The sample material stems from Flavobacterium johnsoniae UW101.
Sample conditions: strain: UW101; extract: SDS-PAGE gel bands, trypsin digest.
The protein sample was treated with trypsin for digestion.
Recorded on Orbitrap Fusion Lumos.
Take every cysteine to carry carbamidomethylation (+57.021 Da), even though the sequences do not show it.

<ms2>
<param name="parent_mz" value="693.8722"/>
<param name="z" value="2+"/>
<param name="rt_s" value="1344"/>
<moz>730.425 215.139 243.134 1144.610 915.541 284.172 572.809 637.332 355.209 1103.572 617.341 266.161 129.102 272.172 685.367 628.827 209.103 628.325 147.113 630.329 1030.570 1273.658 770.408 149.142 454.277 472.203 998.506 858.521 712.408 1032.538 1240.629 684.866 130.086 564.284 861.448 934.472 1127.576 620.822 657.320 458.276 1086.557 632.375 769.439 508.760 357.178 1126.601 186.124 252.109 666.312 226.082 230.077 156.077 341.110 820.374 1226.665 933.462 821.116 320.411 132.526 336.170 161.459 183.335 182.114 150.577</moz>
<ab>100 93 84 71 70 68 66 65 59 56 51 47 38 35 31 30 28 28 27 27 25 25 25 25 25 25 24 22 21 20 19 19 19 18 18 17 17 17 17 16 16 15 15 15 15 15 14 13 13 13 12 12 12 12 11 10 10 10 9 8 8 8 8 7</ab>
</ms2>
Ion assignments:
| m/z | ion |
|---|---|
| 147.11 | y1 |
| 284.17 | y2 |
| 355.21 | y3 |
| 454.28 | y4 |
| 617.34 | y5 |
| 730.43 | y6 |
| 858.52 | y7 |
| 915.54 | y8 |
| 458.28 | y8++ |
| 1030.57 | y9 |
| 1144.61 | y10 |
| 572.81 | y10++ |
| 1273.66 | y11 |
| 637.33 | y11++ |
| 243.13 | b2 |
| 357.18 | b3 |
| 472.20 | b4 |
| 657.32 | b6 |
| 770.41 | b7 |
| 933.46 | b8 |
| 1032.54 | b9 |
| 1103.57 | b10 |
| 1240.63 | b11 |
| 620.82 | b11++ |
| 129.10 | y1-H2O |
| 130.09 | y1-NH3 |
| 266.16 | y2-H2O |
| 1126.60 | y10-H2O |
| 1127.58 | y10-NH3 |
| 628.33 | y11-H2O++ |
| 1086.56 | b10-NH3 |
| 215.14 | a2 |
| 684.87 | precursor-H2O++ |
| 186.12 | int(GK) |
| 209.10 | int(AH) |
| 230.08 | int(ND) |
| 628.83 | y11-H2O++ M+1 |
| 685.37 | precursor-H2O++ M+1 |
Best hit: IENDGKLYVAHK
Confidence: very strong, 99%
Other contenders: none
Modified residues: none | Backbone bonds with an ion: 11 of 11 | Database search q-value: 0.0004 | Measured neutral mass: 1385.730 Da | Termini: one end was not made by the enzyme | Residues whose order the peaks leave open: none